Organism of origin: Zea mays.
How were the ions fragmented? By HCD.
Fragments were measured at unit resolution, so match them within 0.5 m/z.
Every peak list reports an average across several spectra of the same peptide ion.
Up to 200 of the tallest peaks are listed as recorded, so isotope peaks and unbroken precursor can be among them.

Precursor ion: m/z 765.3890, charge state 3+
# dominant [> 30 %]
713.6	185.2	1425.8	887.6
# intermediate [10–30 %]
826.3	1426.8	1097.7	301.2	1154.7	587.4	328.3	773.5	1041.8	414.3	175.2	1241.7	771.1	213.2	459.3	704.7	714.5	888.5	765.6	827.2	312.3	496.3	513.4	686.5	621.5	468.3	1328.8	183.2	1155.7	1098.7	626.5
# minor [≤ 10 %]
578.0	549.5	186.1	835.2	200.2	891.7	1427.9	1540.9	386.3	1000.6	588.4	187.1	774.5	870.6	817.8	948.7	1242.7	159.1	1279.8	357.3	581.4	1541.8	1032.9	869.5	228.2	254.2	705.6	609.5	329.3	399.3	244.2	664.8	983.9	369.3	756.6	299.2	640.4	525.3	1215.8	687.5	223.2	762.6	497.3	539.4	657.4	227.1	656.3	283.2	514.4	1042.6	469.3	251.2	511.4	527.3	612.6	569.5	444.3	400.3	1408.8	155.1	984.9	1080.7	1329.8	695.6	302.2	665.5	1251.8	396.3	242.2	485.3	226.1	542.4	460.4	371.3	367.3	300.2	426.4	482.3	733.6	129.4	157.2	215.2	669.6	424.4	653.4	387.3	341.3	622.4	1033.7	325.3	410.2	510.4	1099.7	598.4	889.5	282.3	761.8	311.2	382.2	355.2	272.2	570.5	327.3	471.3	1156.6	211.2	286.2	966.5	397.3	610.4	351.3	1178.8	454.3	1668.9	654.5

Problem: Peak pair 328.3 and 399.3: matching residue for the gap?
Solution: The residue mass of alanine (A) is 71.0, which matches the gap of 71.0.

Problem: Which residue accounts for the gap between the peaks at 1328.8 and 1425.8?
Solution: The difference is 97.0, which corresponds to proline (P), residue mass 97.1.

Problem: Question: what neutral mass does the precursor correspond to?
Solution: Neutral mass: 2293.145 Da; formula: (m/z − 1.00728) × 3.

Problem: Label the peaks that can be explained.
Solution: 175.2 y1, 185.2 a2, 200.2 b4++, 213.2 b2, 312.3 y2, 328.3 b3, 399.3 b4, 459.3 y3, 460.4 y3 13C, 496.3 b5-NH3, 497.3 b5-NH3 13C, 513.4 b5, 514.4 b5 13C, 549.5 y9++, 578.0 y10++, 587.4 y4, 588.4 y4 13C, 621.5 y11++, 626.5 b6, 686.5 y5, 687.5 y5 13C, 704.7 b14++ or y13-H2O++, 713.6 y13++, 771.1 y14++, 773.5 y6, 774.5 y6 13C, 835.2 y15++, 870.6 y7-NH3, 887.6 y7, 888.5 y7 13C, 891.7 y16++, 966.5 b9, 1000.6 y8, 1041.8 y19++, 1080.7 y9-NH3, 1097.7 y9, 1098.7 y9 13C, 1154.7 y10, 1155.7 y10 13C, 1241.7 y11, 1242.7 y11 13C, 1328.8 y12, 1329.8 y12 13C, 1425.8 y13, 1426.8 y13 13C, 1540.9 y14, 1541.8 y14 13C, 1668.9 y15

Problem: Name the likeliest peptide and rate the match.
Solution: LVDANIQDPSSGPINSVQFHR
Confidence: 99%

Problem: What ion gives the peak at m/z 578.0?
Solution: It is y10++ at m/z 578.0: the last 10 residues (GPINSVQFHR), charge 2+.

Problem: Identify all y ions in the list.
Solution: y1, y2, y3, y4, y5, y6, y7, y8, y9, y10, y11, y12, y13, y14, y15, y16 and y19.

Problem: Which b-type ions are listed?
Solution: b2, b3, b4, b5, b6 and b9.